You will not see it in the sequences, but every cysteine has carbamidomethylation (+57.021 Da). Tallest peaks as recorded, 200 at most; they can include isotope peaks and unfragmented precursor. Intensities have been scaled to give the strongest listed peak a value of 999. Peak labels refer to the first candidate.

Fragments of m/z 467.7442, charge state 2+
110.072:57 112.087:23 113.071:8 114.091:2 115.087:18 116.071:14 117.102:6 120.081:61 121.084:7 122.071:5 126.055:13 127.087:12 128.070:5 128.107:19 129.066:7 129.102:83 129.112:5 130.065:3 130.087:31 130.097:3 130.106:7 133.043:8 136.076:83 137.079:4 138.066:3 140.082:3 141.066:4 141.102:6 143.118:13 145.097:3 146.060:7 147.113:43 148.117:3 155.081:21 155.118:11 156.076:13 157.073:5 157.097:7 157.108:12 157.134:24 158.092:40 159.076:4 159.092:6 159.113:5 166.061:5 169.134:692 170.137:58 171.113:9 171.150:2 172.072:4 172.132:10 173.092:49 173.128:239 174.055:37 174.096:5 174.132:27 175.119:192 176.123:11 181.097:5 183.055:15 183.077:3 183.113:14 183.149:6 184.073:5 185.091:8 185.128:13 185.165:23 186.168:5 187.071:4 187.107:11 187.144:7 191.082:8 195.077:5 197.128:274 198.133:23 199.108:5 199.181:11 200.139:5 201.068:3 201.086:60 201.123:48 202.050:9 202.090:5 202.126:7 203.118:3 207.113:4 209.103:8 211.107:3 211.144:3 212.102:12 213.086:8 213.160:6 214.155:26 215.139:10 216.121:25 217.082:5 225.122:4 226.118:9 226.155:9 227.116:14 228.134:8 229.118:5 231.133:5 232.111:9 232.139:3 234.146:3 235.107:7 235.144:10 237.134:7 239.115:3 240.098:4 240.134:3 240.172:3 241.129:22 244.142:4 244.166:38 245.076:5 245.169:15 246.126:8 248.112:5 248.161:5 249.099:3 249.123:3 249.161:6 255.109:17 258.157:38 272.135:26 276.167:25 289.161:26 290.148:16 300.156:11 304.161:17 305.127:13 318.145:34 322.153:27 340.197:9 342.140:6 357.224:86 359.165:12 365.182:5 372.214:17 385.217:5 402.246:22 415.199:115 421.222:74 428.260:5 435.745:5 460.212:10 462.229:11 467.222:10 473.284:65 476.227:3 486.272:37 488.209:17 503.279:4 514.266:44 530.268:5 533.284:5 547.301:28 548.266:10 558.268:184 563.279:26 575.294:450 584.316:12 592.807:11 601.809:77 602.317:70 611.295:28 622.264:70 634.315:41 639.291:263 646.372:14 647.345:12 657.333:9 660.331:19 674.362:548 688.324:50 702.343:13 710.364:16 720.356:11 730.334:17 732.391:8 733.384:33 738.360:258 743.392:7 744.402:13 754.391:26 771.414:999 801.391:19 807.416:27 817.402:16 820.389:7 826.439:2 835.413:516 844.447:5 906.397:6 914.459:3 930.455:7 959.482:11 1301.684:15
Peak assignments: y1 +R (175.12), y2 +M[Oxidation] (322.15), y3 +V (421.22), y4 +W[Dioxidation] (639.29), y5 +V (738.36), y6 +P (835.41), b2 +VP (197.13), b4 +VW[Dioxidation] (514.27), y1-H2O (157.11), y1-NH3 (158.09), y2-CH4SO (258.16), y2-NH3 (305.13), y3-CH4SO (357.22), y4-CH4SO (575.29), y4-NH3 (622.26), y5-CH4SO (674.36), y6-CH4SO (771.41), a2 (169.13), a4 (486.27), p-CH4SO++ (435.75), int PVW[Dioxidation] (415.20), immonium R-NH3 (112.09), immonium R (129.11), immonium W (159.09), a2 iso1 (170.14), y1 iso1 (176.12), b2 iso1 (198.13)
Candidate peptides:
1. VPVW[Dioxidation]VM[Oxidation]R	90%
PTMs: dioxidation on W4 and oxidation on M6
Formula: C42H67N11O11S
Monoisotopic mass: 933.4742 Da
Matched intensity: 63%
Bonds covered: 6 of 6
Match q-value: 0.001
Neutral mass: 933.474 Da
Residues whose order the peaks leave open: none

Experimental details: The study covers Spodoptera frugiperda and Trichoplusia ni. Sample details: strain: Sf21; material: cells; extract: tryptic peptides, high pH reversed-phase prefractionated; method: MaxQuant Andromeda peak list, HCD FTMS. Proteins were subjected to digestion with trypsin. Charge deconvolution was applied to those fragments whose charge was readable.